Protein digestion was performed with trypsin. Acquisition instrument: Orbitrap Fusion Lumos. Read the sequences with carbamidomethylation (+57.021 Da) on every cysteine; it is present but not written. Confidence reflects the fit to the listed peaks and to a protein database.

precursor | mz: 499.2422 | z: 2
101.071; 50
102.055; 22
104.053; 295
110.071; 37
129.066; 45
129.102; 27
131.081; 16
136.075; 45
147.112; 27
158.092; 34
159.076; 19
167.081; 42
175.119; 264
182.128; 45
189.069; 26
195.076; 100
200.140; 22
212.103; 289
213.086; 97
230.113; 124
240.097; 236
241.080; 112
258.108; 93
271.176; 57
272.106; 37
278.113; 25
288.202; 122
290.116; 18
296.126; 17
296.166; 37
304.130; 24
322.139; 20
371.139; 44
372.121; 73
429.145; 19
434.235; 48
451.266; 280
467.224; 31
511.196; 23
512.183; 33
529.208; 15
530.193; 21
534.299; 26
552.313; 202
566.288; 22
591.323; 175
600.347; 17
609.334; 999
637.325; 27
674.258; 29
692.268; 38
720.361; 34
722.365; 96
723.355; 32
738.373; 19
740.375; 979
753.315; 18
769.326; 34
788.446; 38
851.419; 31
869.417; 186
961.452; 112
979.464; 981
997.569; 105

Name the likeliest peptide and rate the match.
QEMGTYLR [0.99]

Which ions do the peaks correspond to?
- 175.119: y1
- 288.202: y2
- 451.266: y3
- 552.313: y4
- 609.334: y5
- 740.375: y6
- 869.417: y7
- 258.108: b2
- 158.092: y1-NH3
- 271.176: y2-NH3
- 434.235: y3-NH3
- 534.299: y4-H2O
- 591.323: y5-H2O
- 296.166: y5-H2O^2
- 722.365: y6-H2O
- 723.355: y6-NH3
- 240.097: b2-H2O
- 241.080: b2-NH3
- 371.139: b3-H2O
- 372.121: b3-NH3
- 429.145: b4-NH3
- 529.208: b5-H2O
- 530.193: b5-NH3
- 692.268: b6-H2O
- 101.071: a1
- 230.113: a2
- 131.081: internal-GT-CO
- 159.076: internal-GT
- 189.069: internal-MG
- 272.106: internal-MGT-H2O
- 290.116: internal-MGT
- 304.130: internal-GTY-H2O
- 322.139: internal-GTY
- 102.055: imm. E
- 104.053: imm. M
- 136.075: imm. Y

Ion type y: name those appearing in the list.
y1, y2, y3, y4, y5, y6 and y7.

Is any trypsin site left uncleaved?
It has none.

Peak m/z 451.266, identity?
The peak at m/z 451.266 is the ion y3, which here means the last 3 residues (YLR), charge 1+.

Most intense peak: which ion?
What appears at m/z 609.334 is y5, namely the last 5 residues (GTYLR), charge 1+.